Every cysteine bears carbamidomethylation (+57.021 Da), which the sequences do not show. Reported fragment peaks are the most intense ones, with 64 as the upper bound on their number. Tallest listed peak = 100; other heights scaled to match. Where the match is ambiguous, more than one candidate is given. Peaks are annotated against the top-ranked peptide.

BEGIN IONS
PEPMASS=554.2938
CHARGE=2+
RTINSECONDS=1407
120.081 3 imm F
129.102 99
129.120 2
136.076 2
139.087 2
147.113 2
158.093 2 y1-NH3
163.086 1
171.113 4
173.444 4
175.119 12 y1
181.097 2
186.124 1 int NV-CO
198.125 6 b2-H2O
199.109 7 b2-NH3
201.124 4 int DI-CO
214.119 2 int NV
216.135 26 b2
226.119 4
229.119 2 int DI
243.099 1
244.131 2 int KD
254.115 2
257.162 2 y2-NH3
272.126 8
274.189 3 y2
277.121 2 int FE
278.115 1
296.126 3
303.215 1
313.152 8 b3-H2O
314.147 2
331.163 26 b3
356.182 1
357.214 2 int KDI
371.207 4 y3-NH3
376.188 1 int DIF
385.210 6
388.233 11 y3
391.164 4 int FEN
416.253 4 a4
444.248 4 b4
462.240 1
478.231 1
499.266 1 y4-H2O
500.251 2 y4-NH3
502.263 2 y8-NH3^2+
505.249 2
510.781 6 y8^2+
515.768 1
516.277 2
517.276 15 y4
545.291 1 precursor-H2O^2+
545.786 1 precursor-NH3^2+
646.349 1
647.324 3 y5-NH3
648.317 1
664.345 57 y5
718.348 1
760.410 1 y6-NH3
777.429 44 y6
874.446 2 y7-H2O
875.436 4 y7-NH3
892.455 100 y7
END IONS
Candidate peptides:
1. SKDIFENVR	0.99
PTMs: none
Molecular formula: C48H78N14O16
Precursor error: +0.9 ppm
Share of listed intensity explained: 70%
From protein: Histidine ammonia-lyase 1 (hutH1, Q8RFC2)
Residues: 432-440
Observed mass: 1106.573 Da
Order not shown by the fragments: none

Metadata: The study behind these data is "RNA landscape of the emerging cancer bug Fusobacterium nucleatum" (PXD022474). Source organism: Fusobacterium nucleatum subsp. nucleatum ATCC 23726. Sample details: strain: ATCC 23726. Proteolysis: trypsin. Acquisition: HCD on Orbitrap Fusion.